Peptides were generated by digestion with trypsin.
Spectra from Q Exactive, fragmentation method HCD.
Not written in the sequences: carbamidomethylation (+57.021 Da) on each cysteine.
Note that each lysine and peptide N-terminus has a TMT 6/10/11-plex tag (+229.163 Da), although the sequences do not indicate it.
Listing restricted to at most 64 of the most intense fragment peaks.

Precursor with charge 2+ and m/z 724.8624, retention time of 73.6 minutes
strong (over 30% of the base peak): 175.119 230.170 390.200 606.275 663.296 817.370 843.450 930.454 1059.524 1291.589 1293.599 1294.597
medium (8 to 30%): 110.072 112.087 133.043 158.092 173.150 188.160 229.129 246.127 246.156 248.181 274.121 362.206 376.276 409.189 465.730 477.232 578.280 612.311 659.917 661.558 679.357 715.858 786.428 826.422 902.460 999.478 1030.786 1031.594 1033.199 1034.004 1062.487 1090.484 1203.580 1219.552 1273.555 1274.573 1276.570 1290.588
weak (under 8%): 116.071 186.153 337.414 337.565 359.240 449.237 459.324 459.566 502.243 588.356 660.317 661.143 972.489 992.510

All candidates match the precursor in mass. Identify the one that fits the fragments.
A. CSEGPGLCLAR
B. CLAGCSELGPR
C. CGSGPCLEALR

Best fit: A
Count of matched b and y ions: 14 for A, 3 for B and 5 for C.

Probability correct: 99%
Peak identities:
tag ion 230.170
y1 175.119
y8 843.450
b6 817.370
b3 606.275
b7 930.454
y10 1059.524
b1 390.200
b4 663.296
a1 362.206
Imm-C(cam) 133.043
b8 1090.484
a7 902.460
y1-NH3 158.092
a3 578.280
y2-NH3 229.129
b2 477.232
y7 786.428
y2 246.156
int. LC-CO 246.127
int. LC 274.121
y8-NH3 826.422
Imm-R-NH3 112.087
a8 1062.487
precursor-H2O++ 715.858
y9 972.489
a2 449.237
y3 359.240
y4-NH3 502.243